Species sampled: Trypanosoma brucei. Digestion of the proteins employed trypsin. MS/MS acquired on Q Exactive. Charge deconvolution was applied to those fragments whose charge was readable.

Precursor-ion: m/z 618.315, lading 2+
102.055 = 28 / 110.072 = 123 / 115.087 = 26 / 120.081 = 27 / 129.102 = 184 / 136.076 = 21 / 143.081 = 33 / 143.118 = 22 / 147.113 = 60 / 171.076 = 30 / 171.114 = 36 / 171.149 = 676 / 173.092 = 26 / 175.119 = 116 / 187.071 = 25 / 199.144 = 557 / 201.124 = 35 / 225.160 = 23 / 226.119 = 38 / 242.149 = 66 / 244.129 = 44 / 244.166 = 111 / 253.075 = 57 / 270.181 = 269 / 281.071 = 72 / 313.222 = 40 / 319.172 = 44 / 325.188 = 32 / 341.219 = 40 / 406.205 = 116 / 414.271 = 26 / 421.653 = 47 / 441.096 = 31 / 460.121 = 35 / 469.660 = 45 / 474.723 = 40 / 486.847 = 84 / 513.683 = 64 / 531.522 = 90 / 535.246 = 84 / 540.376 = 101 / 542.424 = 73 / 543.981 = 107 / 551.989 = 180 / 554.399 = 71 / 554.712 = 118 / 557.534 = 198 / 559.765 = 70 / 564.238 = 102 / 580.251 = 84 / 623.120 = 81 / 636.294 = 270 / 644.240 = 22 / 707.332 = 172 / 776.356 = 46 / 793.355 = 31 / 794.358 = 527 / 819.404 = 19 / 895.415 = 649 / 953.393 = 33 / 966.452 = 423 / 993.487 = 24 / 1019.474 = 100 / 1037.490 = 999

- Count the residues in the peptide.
  13 residues.

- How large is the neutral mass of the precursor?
  1234.615 Da; that is (m/z − 1.00728) times 2.

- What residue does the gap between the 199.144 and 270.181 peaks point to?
  Gap 71.037: alanine (A), residue mass 71.037.

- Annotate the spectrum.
  175.119 y1+
319.172 y3+
406.205 y4+
535.246 y5+
636.294 y6+
707.332 y7+
794.358 y8+
895.415 y9+
966.452 y10+
1037.490 y11+
199.144 b2+
270.181 b3+
341.219 b4+
776.356 y8-H2O+
474.723 y10-H2O++
1019.474 y11-H2O+
171.149 a2+
313.222 a4+
115.087 internal AA-CO
143.081 internal AA
143.118 internal VA-CO
171.114 internal VA
173.092 internal AT
226.119 internal AAT-H2O
242.149 internal VAA
244.129 internal AAT
102.055 immonium E

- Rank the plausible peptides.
  VVAATSATESSGR (prob. 99%)

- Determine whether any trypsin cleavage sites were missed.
  Missed cleavages: none.